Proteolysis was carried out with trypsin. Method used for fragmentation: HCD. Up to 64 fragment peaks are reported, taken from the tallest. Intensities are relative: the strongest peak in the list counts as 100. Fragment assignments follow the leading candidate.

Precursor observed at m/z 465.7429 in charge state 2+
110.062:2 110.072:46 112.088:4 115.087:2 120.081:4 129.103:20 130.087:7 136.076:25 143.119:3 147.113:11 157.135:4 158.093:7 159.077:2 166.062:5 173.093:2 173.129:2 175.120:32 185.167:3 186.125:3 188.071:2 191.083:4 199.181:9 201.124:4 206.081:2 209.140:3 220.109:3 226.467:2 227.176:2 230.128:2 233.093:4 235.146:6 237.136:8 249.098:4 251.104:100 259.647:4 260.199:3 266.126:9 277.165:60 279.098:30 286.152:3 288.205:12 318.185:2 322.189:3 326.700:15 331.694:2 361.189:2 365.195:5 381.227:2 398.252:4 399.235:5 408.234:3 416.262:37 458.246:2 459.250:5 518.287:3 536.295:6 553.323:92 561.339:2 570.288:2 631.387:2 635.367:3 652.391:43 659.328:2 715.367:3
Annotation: immonium H at 110.072 | immonium R-NH3 at 112.088 | immonium Y at 136.076 | y1-NH3 at 158.093 | y1 at 175.120 | internal-VH-CO at 209.140 | internal-VH at 237.136 | a2 at 251.104 | internal-HQ at 266.126 | y4²⁺ at 277.165 | b2 at 279.098 | y2 at 288.205 | y5-NH3²⁺ at 318.185 | y5²⁺ at 326.700 | internal-VHQ at 365.195 | y3-H2O at 398.252 | y3-NH3 at 399.235 | y6²⁺ at 408.234 | y3 at 416.262 | y4-NH3 at 536.295 | y4 at 553.323 | y5-NH3 at 635.367 | y5 at 652.391
Proposed sequence: DYVHQLR (99%)
Modifications: none | Calculated monoisotopic mass: 929.4719 Da | Precursor mass error: -0.7 ppm | Share of listed intensity explained: 78% | Measured neutral mass: 929.471 Da